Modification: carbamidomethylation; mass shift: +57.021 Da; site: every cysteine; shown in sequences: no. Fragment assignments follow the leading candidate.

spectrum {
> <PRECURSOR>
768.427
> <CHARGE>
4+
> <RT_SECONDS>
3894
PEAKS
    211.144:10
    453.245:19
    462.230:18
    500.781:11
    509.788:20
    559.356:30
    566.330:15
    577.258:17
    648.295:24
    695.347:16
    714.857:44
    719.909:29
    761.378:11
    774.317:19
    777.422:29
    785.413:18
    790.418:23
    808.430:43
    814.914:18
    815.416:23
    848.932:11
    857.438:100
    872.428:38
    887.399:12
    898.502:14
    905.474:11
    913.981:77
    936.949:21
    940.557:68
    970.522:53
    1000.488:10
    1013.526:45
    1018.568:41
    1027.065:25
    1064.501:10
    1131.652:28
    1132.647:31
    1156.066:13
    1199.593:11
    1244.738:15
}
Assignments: 559.356 y5, 940.557 y9, 719.909 y13²⁺, 777.422 y14²⁺, 857.438 y15²⁺, 913.981 y16²⁺, 970.522 y17²⁺, 1027.065 y18²⁺, 695.347 b6, 808.430 b7, 453.245 b8²⁺, 1018.568 b9, 509.788 b9²⁺, 1131.652 b10, 566.330 b10²⁺, 1244.738 b11, 848.932 y15-NH3²⁺, 790.418 b7-H2O, 500.781 b9-H2O²⁺, 211.144 int. LP, 1132.647 b10 13C
Top candidate: TQLQHSLPLLLICDNLRDPGNLGTILR, probability 90%
Molecular formula: C134H228N40O40S; Explained intensity: 65%; Cleavages seen: 11 of 26; Source protein: rRNA methyltransferase 3, mitochondrial (MRM3, Q9HC36); Taxon: Homo sapiens; Measured neutral mass: 3069.679 Da

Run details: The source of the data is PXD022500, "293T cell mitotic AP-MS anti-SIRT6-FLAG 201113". Organism(s): Homo sapiens. The study asks how SIRT6 and the anaphase-promoting complex (APC/C) regulate each other during mitosis. HEK293T cells stably expressing FLAG-tagged SIRT6 or an empty vector were arrested in mitosis with paclitaxel, and anti-FLAG immunoprecipitates were analysed by affinity purification mass spectrometry to find SIRT6 interaction partners. The digesting enzyme was trypsin. The peptide ions were fragmented by HCD; the mass spectrometer was Q Exactive HF.